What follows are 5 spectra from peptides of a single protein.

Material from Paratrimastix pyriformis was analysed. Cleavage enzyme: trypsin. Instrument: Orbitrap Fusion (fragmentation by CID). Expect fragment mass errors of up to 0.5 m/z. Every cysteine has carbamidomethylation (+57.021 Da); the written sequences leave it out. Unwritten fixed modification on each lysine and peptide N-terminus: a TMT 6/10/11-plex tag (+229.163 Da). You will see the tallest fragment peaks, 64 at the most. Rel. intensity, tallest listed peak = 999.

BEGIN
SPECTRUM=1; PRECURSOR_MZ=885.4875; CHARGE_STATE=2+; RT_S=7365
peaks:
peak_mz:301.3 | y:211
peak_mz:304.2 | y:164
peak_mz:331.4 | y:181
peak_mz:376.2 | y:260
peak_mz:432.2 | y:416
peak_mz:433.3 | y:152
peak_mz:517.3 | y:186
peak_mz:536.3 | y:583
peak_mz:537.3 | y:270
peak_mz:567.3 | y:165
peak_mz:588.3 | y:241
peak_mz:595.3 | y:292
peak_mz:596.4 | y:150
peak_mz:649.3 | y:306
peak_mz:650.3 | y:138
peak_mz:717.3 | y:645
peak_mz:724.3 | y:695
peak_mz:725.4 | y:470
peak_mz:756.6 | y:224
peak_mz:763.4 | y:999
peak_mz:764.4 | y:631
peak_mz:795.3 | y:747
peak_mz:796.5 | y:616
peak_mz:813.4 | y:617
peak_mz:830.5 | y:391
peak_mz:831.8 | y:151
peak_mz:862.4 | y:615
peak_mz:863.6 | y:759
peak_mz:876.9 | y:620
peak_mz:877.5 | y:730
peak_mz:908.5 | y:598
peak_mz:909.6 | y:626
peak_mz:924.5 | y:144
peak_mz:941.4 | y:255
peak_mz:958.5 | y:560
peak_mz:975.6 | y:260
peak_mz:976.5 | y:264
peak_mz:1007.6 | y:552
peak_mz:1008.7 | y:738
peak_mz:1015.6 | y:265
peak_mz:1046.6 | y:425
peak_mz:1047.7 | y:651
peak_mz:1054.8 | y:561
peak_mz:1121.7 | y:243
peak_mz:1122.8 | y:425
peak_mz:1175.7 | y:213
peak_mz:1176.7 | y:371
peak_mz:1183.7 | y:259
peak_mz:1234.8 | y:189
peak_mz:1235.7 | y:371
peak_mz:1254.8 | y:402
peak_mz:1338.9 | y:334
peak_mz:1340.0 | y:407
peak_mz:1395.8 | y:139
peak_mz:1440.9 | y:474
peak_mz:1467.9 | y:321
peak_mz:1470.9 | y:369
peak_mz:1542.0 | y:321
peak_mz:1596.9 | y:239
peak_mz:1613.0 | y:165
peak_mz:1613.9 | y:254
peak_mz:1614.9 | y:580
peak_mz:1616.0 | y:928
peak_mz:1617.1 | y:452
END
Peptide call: AMYEALVNICK [99%]
Peaks accounted for:
301.3 → b1
376.2 → y1
432.2 → b2
433.3 → b2+i
536.3 → y2
537.3 → y2+i
567.3 → a3
588.3 → y8^2
595.3 → b3
596.4 → b3+i
649.3 → y3
650.3 → y3+i
724.3 → b4
763.4 → y4
764.4 → y4+i
795.3 → b5
862.4 → y5
908.5 → b6
975.6 → y6
1007.6 → b7
1046.6 → y7
1121.7 → b8
1175.7 → y8
1234.8 → b9
1338.9 → y9

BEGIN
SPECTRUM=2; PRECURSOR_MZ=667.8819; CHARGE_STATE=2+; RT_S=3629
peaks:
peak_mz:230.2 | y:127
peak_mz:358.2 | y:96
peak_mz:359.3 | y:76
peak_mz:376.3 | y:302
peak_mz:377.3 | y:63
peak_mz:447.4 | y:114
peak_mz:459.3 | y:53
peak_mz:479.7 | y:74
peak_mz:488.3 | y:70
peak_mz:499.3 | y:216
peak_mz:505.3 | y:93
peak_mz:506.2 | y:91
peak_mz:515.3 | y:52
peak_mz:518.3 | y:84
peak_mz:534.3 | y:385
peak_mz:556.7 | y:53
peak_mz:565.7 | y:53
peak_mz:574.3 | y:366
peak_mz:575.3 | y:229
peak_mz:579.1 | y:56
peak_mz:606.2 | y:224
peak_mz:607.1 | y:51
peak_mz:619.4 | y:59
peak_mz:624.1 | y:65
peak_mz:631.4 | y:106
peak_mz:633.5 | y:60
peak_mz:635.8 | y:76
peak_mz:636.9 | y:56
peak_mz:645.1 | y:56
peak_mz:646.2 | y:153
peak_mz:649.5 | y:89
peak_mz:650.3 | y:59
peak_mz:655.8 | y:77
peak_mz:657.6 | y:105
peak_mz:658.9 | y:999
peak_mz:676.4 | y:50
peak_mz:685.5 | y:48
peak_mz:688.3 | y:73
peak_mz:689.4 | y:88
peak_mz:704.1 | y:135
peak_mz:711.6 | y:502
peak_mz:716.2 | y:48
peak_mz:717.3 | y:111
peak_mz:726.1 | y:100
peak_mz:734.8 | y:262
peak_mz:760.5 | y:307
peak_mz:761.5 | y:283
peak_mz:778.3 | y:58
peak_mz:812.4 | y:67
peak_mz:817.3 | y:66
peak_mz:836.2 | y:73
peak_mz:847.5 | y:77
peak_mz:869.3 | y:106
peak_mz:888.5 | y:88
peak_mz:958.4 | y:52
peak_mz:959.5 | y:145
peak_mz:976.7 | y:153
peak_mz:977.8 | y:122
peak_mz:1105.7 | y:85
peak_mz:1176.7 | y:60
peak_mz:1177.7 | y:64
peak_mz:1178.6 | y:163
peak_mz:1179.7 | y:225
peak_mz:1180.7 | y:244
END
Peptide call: EESEIAAK [99%]
Peaks accounted for:
358.2 → y1-H2O
376.3 → y1
377.3 → y1+i
447.4 → y2
488.3 → b2
518.3 → y3
631.4 → y4
658.9 → p-H2O^2
676.4 → a4
704.1 → b4
760.5 → y5
817.3 → b5
847.5 → y6
888.5 → b6
958.4 → y7-H2O
959.5 → b7
976.7 → y7

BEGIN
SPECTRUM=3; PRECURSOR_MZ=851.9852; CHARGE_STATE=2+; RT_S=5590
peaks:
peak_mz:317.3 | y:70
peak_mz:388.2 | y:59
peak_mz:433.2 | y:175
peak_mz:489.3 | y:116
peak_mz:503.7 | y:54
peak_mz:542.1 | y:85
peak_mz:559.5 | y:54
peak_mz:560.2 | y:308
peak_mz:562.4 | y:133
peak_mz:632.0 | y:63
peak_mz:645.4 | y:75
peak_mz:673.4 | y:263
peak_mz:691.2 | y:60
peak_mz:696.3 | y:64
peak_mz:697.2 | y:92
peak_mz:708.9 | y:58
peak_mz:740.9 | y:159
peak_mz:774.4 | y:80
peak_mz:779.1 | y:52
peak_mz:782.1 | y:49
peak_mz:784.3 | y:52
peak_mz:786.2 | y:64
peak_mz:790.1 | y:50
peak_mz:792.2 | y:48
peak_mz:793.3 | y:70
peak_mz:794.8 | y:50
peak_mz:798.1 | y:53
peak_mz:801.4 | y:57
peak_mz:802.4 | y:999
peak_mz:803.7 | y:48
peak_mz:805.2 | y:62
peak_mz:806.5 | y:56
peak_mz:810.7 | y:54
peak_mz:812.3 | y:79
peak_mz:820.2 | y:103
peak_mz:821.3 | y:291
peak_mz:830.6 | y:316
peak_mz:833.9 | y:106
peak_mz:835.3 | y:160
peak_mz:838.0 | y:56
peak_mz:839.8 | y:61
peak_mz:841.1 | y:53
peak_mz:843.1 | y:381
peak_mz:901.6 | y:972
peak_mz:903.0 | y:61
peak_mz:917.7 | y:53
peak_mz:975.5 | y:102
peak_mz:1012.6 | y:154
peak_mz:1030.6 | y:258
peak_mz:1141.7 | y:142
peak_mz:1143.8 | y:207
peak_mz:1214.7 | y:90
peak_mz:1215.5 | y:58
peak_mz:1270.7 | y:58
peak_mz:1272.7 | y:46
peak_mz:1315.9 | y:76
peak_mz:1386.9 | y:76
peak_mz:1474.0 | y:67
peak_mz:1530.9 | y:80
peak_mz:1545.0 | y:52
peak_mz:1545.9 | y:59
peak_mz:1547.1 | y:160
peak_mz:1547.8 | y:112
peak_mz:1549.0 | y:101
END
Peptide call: SATALEPLEEGK [99%]
Peaks accounted for:
317.3 → b1
388.2 → b2
433.2 → y2
489.3 → b3
560.2 → b4
562.4 → y3
645.4 → a5
673.4 → b5
802.4 → b6
843.1 → p-H2O^2
901.6 → y6
1012.6 → b8
1030.6 → y7
1141.7 → b9
1143.8 → y8
1214.7 → y9
1270.7 → b10
1386.9 → y11

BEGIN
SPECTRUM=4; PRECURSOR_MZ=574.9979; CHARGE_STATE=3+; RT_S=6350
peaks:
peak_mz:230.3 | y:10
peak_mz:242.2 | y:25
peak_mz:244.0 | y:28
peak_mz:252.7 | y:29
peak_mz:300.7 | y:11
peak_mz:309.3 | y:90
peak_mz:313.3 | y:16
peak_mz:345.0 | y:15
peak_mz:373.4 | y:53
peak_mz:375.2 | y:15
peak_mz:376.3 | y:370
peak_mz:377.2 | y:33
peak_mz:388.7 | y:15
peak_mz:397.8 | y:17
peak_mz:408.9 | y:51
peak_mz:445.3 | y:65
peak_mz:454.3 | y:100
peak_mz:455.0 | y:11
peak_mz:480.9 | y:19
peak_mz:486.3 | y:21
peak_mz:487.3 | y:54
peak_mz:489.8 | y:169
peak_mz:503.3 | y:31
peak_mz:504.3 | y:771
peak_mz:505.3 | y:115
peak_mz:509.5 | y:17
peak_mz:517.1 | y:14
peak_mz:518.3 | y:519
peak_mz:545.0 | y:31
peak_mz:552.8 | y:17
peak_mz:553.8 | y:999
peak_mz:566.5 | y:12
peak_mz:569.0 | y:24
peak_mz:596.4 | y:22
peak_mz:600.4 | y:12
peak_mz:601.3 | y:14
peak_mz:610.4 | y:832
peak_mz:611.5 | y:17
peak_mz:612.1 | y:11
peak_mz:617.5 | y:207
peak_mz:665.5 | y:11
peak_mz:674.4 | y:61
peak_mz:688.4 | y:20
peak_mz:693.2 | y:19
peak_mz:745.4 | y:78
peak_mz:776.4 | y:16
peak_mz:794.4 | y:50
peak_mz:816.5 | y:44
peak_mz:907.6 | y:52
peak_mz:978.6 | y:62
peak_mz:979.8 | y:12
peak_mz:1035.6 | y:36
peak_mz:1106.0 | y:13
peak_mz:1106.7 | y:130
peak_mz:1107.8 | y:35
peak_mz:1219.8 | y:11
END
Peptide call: SFDNTLAGAIQK [99%]
Peaks accounted for:
252.7 → y2^2
309.3 → y3^2
373.4 → y5^2
376.3 → y1
377.2 → y1+i
408.9 → y6^2
445.3 → b6-H2O^2
454.3 → b6^2
486.3 → y2-H2O
487.3 → y2-NH3
489.8 → b7^2
504.3 → y2
505.3 → y2+i
518.3 → b8^2
545.0 → b9-H2O^2
553.8 → b9^2
610.4 → b10^2
617.5 → y3
674.4 → b11^2
688.4 → y4
745.4 → y5
794.4 → b5
816.5 → y6
907.6 → b6
978.6 → b7
1035.6 → b8
1106.7 → b9
1107.8 → b9+i

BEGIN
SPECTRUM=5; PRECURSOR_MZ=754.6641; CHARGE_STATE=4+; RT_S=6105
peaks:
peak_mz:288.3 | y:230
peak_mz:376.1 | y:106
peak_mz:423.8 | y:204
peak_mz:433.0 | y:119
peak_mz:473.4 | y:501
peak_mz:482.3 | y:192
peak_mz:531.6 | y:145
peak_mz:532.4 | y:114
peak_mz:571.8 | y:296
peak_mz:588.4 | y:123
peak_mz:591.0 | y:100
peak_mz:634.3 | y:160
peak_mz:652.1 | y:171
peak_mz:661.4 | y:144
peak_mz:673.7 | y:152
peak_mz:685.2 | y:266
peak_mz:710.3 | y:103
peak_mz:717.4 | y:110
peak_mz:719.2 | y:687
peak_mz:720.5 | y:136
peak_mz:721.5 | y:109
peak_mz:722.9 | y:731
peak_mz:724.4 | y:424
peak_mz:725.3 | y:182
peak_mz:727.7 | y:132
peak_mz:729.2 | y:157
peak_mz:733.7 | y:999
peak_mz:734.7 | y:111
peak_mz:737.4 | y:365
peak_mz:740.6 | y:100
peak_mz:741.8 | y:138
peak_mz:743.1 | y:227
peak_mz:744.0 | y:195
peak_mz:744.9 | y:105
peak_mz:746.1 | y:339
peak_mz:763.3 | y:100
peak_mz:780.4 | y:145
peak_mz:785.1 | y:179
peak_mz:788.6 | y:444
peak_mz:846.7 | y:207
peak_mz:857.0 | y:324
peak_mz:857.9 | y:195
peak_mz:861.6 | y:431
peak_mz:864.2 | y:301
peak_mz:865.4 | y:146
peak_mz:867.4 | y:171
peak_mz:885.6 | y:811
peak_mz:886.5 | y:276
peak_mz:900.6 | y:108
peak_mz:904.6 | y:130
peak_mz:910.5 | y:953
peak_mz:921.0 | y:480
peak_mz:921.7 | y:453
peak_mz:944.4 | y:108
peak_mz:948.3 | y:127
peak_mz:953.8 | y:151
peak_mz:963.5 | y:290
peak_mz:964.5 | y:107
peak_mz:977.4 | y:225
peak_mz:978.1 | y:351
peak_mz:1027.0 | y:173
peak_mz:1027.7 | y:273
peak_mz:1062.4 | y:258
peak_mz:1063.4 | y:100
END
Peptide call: EQFETVVLAGHQTQKPAFEELR [99%]
Peaks accounted for:
288.3 → y2
634.3 → b3
719.2 → b15^3
724.4 → y10^2
763.3 → b4
785.1 → b12^2
788.6 → y11^2
857.0 → y12^2
861.6 → y7
864.2 → b5
865.4 → b5+i
885.6 → y13^2
910.5 → b20^3
921.0 → y14^2
963.5 → b6
964.5 → b6+i
1027.0 → y16^2
1062.4 → b7
1063.4 → b7+i

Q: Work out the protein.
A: Alpha-actinin A (PAPYR_10900, A0ABQ8U4V7).